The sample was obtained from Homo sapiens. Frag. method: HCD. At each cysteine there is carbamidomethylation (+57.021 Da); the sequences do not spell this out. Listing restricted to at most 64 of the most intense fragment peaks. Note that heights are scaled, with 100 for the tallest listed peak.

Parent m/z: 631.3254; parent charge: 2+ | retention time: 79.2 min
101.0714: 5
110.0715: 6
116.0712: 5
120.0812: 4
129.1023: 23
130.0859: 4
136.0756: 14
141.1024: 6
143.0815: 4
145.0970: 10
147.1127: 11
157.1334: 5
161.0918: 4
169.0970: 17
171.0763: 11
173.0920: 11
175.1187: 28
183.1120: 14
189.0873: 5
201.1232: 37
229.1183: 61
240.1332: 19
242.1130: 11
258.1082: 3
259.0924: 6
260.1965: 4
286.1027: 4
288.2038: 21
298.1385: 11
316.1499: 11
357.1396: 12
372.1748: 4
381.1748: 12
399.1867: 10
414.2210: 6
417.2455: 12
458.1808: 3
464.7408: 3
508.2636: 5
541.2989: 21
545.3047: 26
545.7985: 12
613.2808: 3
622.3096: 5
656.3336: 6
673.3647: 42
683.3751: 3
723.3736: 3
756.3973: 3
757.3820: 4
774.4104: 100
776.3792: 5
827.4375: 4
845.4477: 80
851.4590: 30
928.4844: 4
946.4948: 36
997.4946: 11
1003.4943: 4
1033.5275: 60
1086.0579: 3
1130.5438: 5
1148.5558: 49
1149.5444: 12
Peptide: LDSTATQQELR
Reliability: 99%
PTMs: none; Chemical formula: C51H88N16O21; Calculated mass: 1260.6310 Da; Precursor neutral mass: 1260.636 Da; Residues whose order the peaks leave open: none
Fragment assignments: y6 774.4104, y7 845.4477, b2 229.1183, y9 1033.5275, y10 1148.5558, y5 673.3647, a2 201.1232, y8 946.4948, y1 175.1187, y4 545.3047, y2 288.2038, y3 417.2455, TA internal 173.0920, ST-H2O internal 171.0763, b3 316.1499, b3-H2O 298.1385, TA-CO internal 145.0970, b4-H2O 399.1867, y5-NH3 656.3336, y7-H2O++ 414.2210, y9-H2O++ 508.2636, ST internal 189.0873, immonium Q 101.0714, y10-H2O 1130.5438, ST-CO internal 161.0918, y7-H2O 827.4375, y8-H2O 928.4844, y6-NH3 757.3820, y6-H2O 756.3973, QE internal 258.1082